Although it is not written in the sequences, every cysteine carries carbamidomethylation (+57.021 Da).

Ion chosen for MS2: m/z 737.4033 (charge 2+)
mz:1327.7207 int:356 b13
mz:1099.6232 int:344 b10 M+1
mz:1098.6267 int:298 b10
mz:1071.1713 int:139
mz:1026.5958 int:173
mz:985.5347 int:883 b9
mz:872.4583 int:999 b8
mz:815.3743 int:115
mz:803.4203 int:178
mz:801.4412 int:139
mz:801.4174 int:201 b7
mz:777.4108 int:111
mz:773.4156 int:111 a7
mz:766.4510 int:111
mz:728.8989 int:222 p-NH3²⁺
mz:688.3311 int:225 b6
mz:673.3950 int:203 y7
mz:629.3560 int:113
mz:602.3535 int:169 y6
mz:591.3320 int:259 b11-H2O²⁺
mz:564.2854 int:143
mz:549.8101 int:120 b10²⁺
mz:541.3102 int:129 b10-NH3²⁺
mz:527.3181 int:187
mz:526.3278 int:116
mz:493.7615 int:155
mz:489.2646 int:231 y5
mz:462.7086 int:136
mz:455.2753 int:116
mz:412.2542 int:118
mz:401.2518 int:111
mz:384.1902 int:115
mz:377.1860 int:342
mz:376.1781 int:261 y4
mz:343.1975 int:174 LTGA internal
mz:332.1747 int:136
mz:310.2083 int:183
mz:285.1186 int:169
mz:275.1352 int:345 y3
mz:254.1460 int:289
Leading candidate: KAMLEDIAILTGAQ
Confidence: 99%
Alternative assignments: none close
Modifications: none | Mass error: +0.8 ppm | Share of listed intensity explained: 62% | Bond coverage: 7 of 13 | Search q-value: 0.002 | From protein: Chaperonin GroEL (groEL, B8H163) | Location: 286-299 | Taxon: Caulobacter vibrioides | Cleavage: one end was not made by the enzyme | Order taken from the database: K1-D6, G12-A13

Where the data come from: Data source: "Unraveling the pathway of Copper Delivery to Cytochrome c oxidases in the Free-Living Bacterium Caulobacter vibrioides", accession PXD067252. The sample under study is from Caulobacter vibrioides NA1000. Experimental condition: strain: NA1000; material: whole cells. The enzyme used for digestion was trypsin. Tandem mass spectra were obtained on timsTOF Pro.